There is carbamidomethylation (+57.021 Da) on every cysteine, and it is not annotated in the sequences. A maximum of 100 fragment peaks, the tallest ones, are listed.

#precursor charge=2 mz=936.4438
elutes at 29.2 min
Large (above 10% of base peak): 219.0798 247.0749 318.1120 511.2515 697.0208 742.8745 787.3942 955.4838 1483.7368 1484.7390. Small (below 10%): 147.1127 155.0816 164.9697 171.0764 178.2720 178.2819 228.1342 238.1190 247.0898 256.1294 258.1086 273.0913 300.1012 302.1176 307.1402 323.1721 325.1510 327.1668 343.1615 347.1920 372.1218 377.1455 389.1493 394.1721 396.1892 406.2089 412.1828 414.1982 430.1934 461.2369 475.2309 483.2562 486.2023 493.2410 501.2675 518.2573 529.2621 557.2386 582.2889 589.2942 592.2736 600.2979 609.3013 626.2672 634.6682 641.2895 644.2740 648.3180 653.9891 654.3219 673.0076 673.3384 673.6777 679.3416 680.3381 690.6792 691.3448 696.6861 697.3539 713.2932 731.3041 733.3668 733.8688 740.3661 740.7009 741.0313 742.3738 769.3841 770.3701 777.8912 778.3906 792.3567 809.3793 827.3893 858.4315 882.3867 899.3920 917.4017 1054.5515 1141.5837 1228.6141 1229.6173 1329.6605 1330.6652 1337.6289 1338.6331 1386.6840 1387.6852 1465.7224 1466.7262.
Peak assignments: 147.1127 (y_1 +K), 347.1920 (y_3 +AE), 461.2369 (y_4 +N), 518.2573 (y_5 +G), 589.2942 (y_6 +A), 787.3942 (y_8 +PT), 858.4315 (y_9 +A), 955.4838 (y_10 +P), 1054.5515 (y_11 +V), 1141.5837 (y_12 +S), 1228.6141 (y_13 +S), 1329.6605 (y_14 +T), 1386.6840 (y_15 +G), 1483.7368 (y_16 +P), 742.3738 (y_16^2), 777.8912 (y_17^2 +A), 247.0749 (b_2 +DM), 318.1120 (b_3 +A), 389.1493 (b_4 +A), 486.2023 (b_5 +P), 644.2740 (b_7 +GT), 731.3041 (b_8 +S), 917.4017 (b_10 +SV), 769.3841 (y_8-18), 770.3701 (y_8-17), 1465.7224 (y_16-18), 733.3668 (y_16-18^2), 300.1012 (b_3-18), 713.2932 (b_8-18), 899.3920 (b_10-18), 219.0798 (a_2), 155.0816 (internal PG), 238.1190 (internal PGT-18), 256.1294 (internal PGT), 327.1668 (internal APGT), 343.1615 (internal PGTS), 430.1934 (internal PGTSS), 529.2621 (internal PGTSSV), 742.8745 (y_16^2 iso1), 778.3906 (y_17^2 iso1), 1229.6173 (y_13 iso1), 1330.6652 (y_14 iso1), 1387.6852 (y_15 iso1), 1466.7262 (y_16-18 iso1), 1484.7390 (y_16 iso1)
Ranked matches:
  DMAAPGTSSVPAPTAGNAEK [high]
Mods: none | Chemical formula: C77H126N22O30S | Monoisotopic mass: 1870.8731 Da | Cleavages seen: 16 of 19 | Precursor neutral mass: 1870.873 Da | Order taken from the database: D1-M2, P13-T14, A18-E19

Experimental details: Species listed for the study: Homo sapiens and Mus musculus. Sample details: genotype: JMJD5 wild type. Digestion of the proteins employed trypsin. Mass spectrometer: Orbitrap Fusion Lumos. Fragmentation method: HCD.